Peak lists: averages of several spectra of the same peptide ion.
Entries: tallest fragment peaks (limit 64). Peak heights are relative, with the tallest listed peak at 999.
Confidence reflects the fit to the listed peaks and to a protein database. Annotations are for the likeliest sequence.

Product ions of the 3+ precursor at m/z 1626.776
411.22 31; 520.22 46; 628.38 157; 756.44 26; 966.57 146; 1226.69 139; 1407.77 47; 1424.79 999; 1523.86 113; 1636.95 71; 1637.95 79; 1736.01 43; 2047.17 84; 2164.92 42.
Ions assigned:
ion	m/z
y6	628.38
y7	756.44
y9	966.57
y11	1226.69
y13	1424.79
y14	1523.86
y15	1636.95
y16	1736.01
y19	2047.17
y13-NH3	1407.77
PVDV internal	411.22
y15 isotope	1637.95
Matches:
1. FM(ox)STAM(ox)FYPC(cam)NYGYIN(deam)HTLSLDGDPVDVLVPTPYPLQPGSVIR - 30%
2. FM(ox)STAM(ox)FYPC(cam)N(deam)YGYINHTLSLDGDPVDVLVPTPYPLQPGSVIR - 30%
Too few site-determining ions to place the modification firmly.

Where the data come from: The biological source of the sample is Escherichia coli. These are HCD spectra.